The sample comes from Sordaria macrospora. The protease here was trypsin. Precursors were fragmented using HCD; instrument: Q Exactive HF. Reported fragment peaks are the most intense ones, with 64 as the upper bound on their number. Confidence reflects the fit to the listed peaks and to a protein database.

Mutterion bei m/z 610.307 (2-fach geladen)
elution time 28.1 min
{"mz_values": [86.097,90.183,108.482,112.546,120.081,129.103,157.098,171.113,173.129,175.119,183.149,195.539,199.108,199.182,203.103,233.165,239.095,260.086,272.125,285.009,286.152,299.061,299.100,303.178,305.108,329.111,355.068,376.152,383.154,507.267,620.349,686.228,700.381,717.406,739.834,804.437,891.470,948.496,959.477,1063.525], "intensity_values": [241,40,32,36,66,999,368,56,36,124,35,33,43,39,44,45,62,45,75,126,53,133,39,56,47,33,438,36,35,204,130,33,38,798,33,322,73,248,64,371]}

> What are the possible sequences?
GVDGSSPLGFQR (prob. 0.99)

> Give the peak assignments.
immonium L/I 86.097 | immonium F 120.081 | a2 129.103 | b2 157.098 | int. LG 171.113 | y1 175.119 | int. DGS 260.086 | b3 272.125 | y2-NH3 286.152 | y2 303.178 | y4 507.267 | y5 620.349 | y6-NH3 700.381 | y6 717.406 | y7 804.437 | y8 891.470 | y9 948.496 | y10 1063.525

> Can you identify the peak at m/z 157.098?
m/z 157.098 is due to b2, that is, the first 2 residues (GV), charge 1+.

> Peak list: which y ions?
y1, y2, y4, y5, y6, y7, y8, y9 and y10.

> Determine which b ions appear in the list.
b2 and b3.